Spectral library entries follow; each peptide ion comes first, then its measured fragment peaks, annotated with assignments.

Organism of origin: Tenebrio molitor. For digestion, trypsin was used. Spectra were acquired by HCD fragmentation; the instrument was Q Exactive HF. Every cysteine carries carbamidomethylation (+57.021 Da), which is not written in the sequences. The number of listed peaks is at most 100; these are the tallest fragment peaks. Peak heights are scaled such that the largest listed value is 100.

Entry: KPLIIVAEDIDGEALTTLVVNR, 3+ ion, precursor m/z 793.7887
110.0716 40
120.0809 83
129.1024 45
130.0862 11
136.0758 43
141.1019 9
143.1176 12
147.1129 15
157.1333 24
159.0916 12
169.0973 12
173.1284 21
175.1190 30 y1
183.1492 11
185.1283 33
185.1646 16
187.0710 15
187.1440 16
197.1283 12
200.1390 11
201.0878 10
201.1229 16
211.1433 14
212.1025 17
213.1596 10
215.1384 23
228.1339 11
229.1179 14
240.0974 9 internal GEA-H2O
243.1321 11
244.1653 9
258.1079 10 internal GEA
274.1861 8
283.1026 12
284.0862 9 internal DGE-H2O
284.1957 10 internal IVA
288.2285 11
289.1617 15 y2
298.2123 9
301.1136 9
302.0980 11 internal DGE
316.1134 15 internal AED
324.2291 10 b6-NH3^2
388.2297 29 y3
413.1631 12
415.1805 9 internal VAED
452.3222 15 b4
487.2981 51 y4
519.2958 15
526.2529 12
529.2881 11
551.2524 11
565.4088 14 b5
580.4112 10
600.3826 39 y5
664.3386 9
664.4733 20 b6
689.3874 11
697.3774 9 b13^2
701.4325 55 y6
710.5158 12
735.5164 11 b7
758.4293 11
765.3677 12
779.3671 23
779.9499 19
790.4348 19
802.4785 100 y7
830.4334 40
832.9500 26
833.4412 10
836.3638 11
837.3994 8
850.4322 8
853.3575 9
864.5626 10 b8
868.4690 14
878.4357 39
898.5803 11
903.5144 13
915.5637 42 y8
932.4886 10
935.4542 14
943.5096 9
979.5861 34 b9
986.6040 26 y9
991.5349 10
1030.5397 10
1032.5518 10
1054.6145 11
1068.5483 12
1092.6820 15 b10
1120.5410 9
1172.6643 12 y11
1188.6221 18
1207.6899 11 b11
1264.7051 10 b12
1289.6675 18
1464.7754 9 b14
1465.7869 9 b14 isotope
ID confidence: 99%

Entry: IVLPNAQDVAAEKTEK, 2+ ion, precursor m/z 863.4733
110.0720 5
120.0810 21
126.0552 54
129.1023 37 y1-H2O
130.0863 10 y1-NH3
136.0762 9
138.0550 48
144.0657 8
147.1129 21 y1
155.0819 6
167.0814 5
168.0656 24
171.0774 6
175.1187 12
178.0539 9
183.1132 6
183.1493 5
185.1649 44 a2
186.0755 19
187.0710 9
199.1812 5
200.1389 12
204.0866 72
212.1029 24 internal PN
213.1596 100 b2
219.1491 16
228.1352 6
232.1399 10
240.1348 6
247.1433 14
248.1426 7
258.1453 13 y2-H2O
276.1557 15 y2
283.1406 16 internal PNA
315.1310 7 internal AQD
326.2436 7 b3
327.2032 6
364.1514 10
375.2245 10
377.2026 12 y3
411.1974 9 internal PNAQ
442.2798 9
462.2004 6
474.2718 5
488.3050 6
505.3007 9 y4
526.2240 13 internal PNAQD
573.2316 9
595.3055 5 y11^2
599.8587 5
625.2958 5 internal PNAQDV
634.3420 8 y5
652.3232 7 y12^2
672.3011 6
687.8291 5
688.3341 5
688.8267 5
691.8472 7 y13-H2O^2
692.3458 17 y13-NH3^2
700.8549 93 y13^2
705.3787 13 y6
706.3734 7
725.3301 15
748.8856 6 y14-NH3^2
749.3767 5
757.3974 34 y14^2
776.4160 22 y7
831.4602 11
856.4282 6
857.4396 6
865.1523 8
865.4834 10
875.4889 16 y8
927.4543 6
937.4584 7
959.5082 5
964.4719 6
978.4535 6
990.5119 18 y9
1010.5060 20
1012.4957 5
1024.5046 5
1101.5516 9 y10-NH3
1111.5343 6
1118.5680 13 y10
1184.5884 7
1189.6007 19 y11
1226.5681 6
1227.5728 7
1254.5831 5
1276.6211 6
1303.6555 9 y12
1373.6238 5
1374.6389 7
1383.6696 5 y13-NH3
1384.6886 5
1400.7040 47 y13
1449.6528 8
1450.6859 5
1514.7878 5
ID confidence: 99%

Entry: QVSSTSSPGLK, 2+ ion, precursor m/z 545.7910
110.0718 5
129.0666 17
129.1027 60 y1-H2O
130.0868 24 y1-NH3
133.0437 9
141.1025 7
143.1182 83
147.0770 7
147.1131 54 y1
155.0820 8
155.1183 6
157.0613 5
167.0819 5
171.0770 7
175.1196 8
182.1293 39
183.0764 6
183.1132 43
185.1652 100
186.1240 7
187.1079 8
187.1442 5
195.0765 17
199.1443 6
199.1807 5
200.0725 40
200.1046 18
200.1395 57 a2
210.1240 20 b2-H2O
211.1077 13 b2-NH3
213.0877 16
213.1603 27
228.1347 12 b2
231.0976 21
241.0823 27
244.0934 13
245.0768 6
256.2027 23
258.1115 5
258.1457 21
259.0930 12
260.1979 5 y2
268.1666 7 internal PGL
275.2069 16
276.1558 19
284.1272 5
297.1566 6 b3-H2O
298.1401 11 b3-NH3
302.5668 7
312.1180 15
313.1146 7
315.1308 7
317.2192 6 y3
329.1459 6 internal SSPG
356.1103 5
358.1653 6
367.1626 5
370.7017 9
372.1839 7
374.2774 12
389.2419 14
404.1235 14
412.1837 17
414.2143 6
414.2722 64 y4
427.1497 5
438.7346 7
488.2749 11
500.2745 6
501.3038 18 y5
503.1926 16
518.2856 11
536.7873 39 parent-H2O^2
588.3363 28 y6
602.2663 12
620.2918 8
633.2976 34
634.3156 8
659.3085 7
689.3860 29 y7
702.3375 5
719.3562 5
743.3528 5
744.3414 28
761.3690 14
762.4142 16
776.4160 19 y8
797.3689 10
805.3680 18
813.3691 12 b9-H2O
814.3883 5
820.4008 11
832.4088 34
859.4329 11
863.4499 73 y9
876.4631 71
918.4461 8
921.4494 7
975.5302 22
977.5319 7
ID confidence: 99%